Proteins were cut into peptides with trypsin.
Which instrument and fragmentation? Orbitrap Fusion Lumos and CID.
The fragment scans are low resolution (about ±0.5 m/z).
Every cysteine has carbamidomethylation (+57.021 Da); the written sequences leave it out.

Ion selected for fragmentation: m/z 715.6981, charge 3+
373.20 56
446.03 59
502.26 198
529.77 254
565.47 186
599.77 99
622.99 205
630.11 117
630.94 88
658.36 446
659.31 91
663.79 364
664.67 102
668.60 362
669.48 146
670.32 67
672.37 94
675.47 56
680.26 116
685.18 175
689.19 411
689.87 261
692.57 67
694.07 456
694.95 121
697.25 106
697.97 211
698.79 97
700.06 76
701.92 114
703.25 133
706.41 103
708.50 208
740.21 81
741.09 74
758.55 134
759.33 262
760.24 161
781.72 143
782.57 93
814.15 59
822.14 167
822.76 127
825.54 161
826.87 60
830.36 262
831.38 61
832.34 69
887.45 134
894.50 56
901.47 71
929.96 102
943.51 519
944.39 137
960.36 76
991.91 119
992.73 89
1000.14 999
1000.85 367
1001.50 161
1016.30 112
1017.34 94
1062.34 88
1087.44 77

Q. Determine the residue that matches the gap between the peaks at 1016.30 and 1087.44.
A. The interval measures 71.14 and matches alanine (A), residue mass 71.04.

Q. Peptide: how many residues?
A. The peptide has 19 residues.

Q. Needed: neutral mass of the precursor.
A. The value is 2144.072 Da, the product of (m/z − 1.00728) and 3.

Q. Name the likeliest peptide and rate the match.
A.
  SNRFEPDLVADAAEQELIK, 99%

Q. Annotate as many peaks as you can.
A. y3 = 373.20 | y4 = 502.26 | y6 = 759.33 | y7 = 830.36 | y8 = 901.47 | y9 = 1016.30 | y10 = 1087.44 | y16^2+ = 894.50 | b9^2+ = 529.77 | b10^2+ = 565.47 | b11^2+ = 622.99 | b12^2+ = 658.36 | b13^2+ = 694.07 | b14^2+ = 758.55 | b17^2+ = 943.51 | b18^2+ = 1000.14 | y6 M+1 = 760.24 | y7 M+1 = 831.38

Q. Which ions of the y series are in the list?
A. y3, y4, y6, y7, y8, y9, y10 and y16.

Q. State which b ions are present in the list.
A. b9, b10, b11, b12, b13, b14, b17 and b18.

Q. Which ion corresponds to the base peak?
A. m/z: 1000.14 | Ion: b18^2+ | Description: the first 18 residues (SNRFEPDLVADAAEQELI), charge 2+

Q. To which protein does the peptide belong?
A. Tektin (PIBRA_LOCUS6408, A0A9P0TFT9, Pieris brassicae), residues 217 to 235 (not unique: other genes encoding it, 1).